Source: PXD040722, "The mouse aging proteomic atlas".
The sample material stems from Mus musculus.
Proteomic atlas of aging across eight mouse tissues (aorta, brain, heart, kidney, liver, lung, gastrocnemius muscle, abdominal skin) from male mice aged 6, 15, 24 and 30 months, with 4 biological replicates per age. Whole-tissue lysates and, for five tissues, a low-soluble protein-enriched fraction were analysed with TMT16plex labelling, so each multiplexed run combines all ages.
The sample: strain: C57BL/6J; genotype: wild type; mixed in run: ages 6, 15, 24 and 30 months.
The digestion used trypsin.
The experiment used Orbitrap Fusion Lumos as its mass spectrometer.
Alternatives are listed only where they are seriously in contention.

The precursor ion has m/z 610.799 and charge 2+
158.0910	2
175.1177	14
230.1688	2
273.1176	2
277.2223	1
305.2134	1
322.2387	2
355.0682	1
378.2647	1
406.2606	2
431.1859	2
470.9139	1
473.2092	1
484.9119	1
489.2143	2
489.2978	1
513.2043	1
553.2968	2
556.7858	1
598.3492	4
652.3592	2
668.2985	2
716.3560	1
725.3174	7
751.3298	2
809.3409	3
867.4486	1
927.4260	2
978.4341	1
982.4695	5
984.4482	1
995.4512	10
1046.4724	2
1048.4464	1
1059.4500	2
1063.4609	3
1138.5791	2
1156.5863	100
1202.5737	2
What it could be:
  [TMTpro]-TM[Oxidation]YSQDR, fairly high, 90%
Formula: C44[13C]7H82N12[15N]2O18S; Matched intensity: 20%; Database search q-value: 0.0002; Neutral mass: 1219.583 Da; Residues whose order the peaks leave open: S4-D6
Peak identities: {"y1": 175.1177, "y5": 668.2985, "b1": 406.2606, "b2": 553.2968, "b3": 716.3560, "b6": 1046.4724, "y1-17": 158.0910, "y2-17": 273.1176, "y6-64": 751.3298, "b2-64": 489.2978, "b3-64": 652.3592, "b5-64": 867.4486, "b6-64": 982.4695, "a1": 378.2647, "tag ion": 305.2134}